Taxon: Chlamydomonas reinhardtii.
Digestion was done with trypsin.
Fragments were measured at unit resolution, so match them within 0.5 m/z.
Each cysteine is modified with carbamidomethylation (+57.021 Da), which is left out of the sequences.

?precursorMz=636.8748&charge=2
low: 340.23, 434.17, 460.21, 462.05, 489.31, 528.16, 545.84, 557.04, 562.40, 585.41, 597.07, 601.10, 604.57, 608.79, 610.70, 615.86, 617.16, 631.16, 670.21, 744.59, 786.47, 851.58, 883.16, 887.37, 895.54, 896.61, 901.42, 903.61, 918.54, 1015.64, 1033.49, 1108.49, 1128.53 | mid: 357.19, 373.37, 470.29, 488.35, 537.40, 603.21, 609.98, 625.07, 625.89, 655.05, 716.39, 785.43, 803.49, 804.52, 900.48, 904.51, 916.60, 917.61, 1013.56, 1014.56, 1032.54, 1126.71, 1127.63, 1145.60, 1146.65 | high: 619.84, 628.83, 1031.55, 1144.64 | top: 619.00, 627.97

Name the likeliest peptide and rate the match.
KLDLSLDDLIK
Confidence: near certain, 99%

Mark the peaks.
373.37 → y3 +LIK
488.35 → y4 +D
716.39 → y6 +LD
803.49 → y7 +S
916.60 → y8 +L
1031.55 → y9 +D
1144.64 → y10 +L
357.19 → b3 +KLD
785.43 → b7
900.48 → b8 +D
1126.71 → b10 +LI
585.41 → y5-H2O
340.23 → b3-NH3
627.97 → prec-H2O++
489.31 → y4 isotope
804.52 → y7 isotope
901.42 → b8 isotope
917.61 → y8 isotope
1032.54 → y9 isotope
1145.60 → y10 isotope

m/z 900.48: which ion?
m/z: 900.48 | Ion: b8 | Description: the first 8 residues (KLDLSLDD), charge 1+

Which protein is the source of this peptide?
Uncharacterized protein (CHLRE_07g344900v5, A0A2K3DKV6), residues 10 to 20.

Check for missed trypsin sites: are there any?
Missed cleavage count: 1; located after K1.